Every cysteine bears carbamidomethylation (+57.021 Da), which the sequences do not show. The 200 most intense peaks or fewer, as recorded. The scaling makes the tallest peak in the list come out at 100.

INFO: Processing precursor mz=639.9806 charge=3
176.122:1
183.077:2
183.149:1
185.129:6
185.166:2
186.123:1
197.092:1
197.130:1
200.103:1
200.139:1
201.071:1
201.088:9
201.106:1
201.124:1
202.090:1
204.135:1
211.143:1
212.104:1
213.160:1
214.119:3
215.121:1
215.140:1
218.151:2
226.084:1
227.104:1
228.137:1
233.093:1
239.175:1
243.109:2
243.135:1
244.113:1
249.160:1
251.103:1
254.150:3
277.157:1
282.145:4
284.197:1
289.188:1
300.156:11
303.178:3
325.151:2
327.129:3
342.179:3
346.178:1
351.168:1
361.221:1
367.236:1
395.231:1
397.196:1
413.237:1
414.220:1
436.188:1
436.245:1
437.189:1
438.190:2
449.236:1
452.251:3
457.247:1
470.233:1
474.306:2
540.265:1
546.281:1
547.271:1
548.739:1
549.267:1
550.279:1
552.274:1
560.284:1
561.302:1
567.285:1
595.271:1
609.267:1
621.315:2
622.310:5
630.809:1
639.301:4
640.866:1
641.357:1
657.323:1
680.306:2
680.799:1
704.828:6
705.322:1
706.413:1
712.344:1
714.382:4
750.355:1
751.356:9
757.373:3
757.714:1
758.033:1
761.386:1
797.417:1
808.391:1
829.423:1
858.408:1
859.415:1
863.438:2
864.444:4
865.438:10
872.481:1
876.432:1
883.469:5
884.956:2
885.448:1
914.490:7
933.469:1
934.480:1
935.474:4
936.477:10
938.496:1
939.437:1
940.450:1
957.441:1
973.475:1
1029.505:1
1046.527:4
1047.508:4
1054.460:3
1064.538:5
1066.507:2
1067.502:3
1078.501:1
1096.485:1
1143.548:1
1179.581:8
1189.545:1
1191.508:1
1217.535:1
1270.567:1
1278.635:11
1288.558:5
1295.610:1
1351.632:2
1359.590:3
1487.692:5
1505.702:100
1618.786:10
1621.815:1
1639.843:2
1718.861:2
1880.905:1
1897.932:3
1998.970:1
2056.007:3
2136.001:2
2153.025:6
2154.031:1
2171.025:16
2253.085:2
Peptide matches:
1. EAVLPGGDIGGNRDDYAAK | secure, 99%
Molecular formula: C81H128N24O30; Calculated mass: 1916.9228 Da; Precursor mass error: -1.5 ppm; Backbone bonds with an ion: 9 of 18; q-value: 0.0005; From protein: Glycerol-3-phosphate dehydrogenase (glpD, A0A7H8UC16); Position in protein: 383-401; Protein's organism: Enterobacter cloacae; Precursor neutral mass: 1916.920 Da; Order not fixed by the main ion series: E1-A2, G6-D8, I9-D14, A18-K19
Assignments: [(183.08, "b2-18"), (183.15, "internal-LP-28"), (185.17, "internal-VL-28"), (200.14, "y2-18"), (201.09, "b2"), (201.12, "y2-17"), (202.09, "b2 isotope"), (211.14, "internal-LP"), (212.10, "internal-PGG"), (213.16, "internal-VL"), (218.15, "y2"), (228.14, "internal-IGG"), (282.15, "b3-18"), (284.20, "internal-AVL"), (289.19, "y3"), (300.16, "b3"), (327.13, "internal-PGGD"), (342.18, "internal-IGGN"), (367.24, "internal-VLPG"), (395.23, "b4-18"), (413.24, "b4"), (452.25, "y4"), (540.27, "y16^3+"), (549.27, "y5-18"), (567.29, "y5"), (704.83, "y14^2+"), (705.32, "y14^2+ isotope"), (1179.58, "y11"), (1487.69, "y15-18"), (1505.70, "y15"), (1618.79, "y16")]

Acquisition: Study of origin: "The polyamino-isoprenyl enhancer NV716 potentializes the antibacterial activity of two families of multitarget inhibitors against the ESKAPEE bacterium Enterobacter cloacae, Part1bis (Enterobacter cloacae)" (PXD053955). The sample was prepared from Enterobacter cloacae. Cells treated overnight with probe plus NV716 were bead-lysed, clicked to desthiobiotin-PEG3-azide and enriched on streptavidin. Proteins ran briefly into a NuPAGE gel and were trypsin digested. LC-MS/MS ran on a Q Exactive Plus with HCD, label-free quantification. Sample details: strain: ATCC 23355; material: cell lysate; extract: streptavidin enrichment of click-labelled proteins. Digested with trypsin. Run on Q Exactive Plus. These are deconvoluted peaks, so an ion of higher charge, the precursor included, can appear at its 1+ m/z.